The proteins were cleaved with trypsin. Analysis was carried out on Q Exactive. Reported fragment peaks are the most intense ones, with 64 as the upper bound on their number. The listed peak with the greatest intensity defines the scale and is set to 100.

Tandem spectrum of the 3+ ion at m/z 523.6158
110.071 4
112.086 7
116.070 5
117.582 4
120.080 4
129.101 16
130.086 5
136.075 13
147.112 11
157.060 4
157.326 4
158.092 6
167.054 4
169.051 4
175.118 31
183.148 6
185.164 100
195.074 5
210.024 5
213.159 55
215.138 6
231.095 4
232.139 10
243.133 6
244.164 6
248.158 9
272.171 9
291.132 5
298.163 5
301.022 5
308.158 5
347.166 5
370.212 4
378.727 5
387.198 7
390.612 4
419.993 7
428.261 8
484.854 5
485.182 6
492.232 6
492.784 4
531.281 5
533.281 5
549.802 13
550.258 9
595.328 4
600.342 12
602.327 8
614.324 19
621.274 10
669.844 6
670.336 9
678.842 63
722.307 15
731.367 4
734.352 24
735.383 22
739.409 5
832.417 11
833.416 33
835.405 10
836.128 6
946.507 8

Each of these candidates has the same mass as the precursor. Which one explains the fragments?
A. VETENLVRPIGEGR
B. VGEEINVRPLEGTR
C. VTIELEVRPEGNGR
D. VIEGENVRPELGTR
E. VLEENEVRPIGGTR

E
b and y ions matched to peaks: 4 for A, 2 for B, 3 for C, 5 for D and 10 for E.

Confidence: 99%
Peak labels: 112.086: R-NH3 immonium | 158.092: y(1)-NH3 | 175.118: y(1) | 185.164: a(2) | 213.159: b(2) | 215.138: int(LE-CO) | 243.133: int(LE) | 370.212: y(7)-NH3^2 | 378.727: y(7)^2 | 428.261: y(8)^2 | 492.784: y(9)^2 | 549.802: y(10)^2 | 600.342: y(6) | 614.324: y(11)^2 | 669.844: y(12)-H2O^2 | 670.336: y(12)-NH3^2 | 678.842: y(12)^2 | 735.383: y(13)^2 | 739.409: y(7)-NH3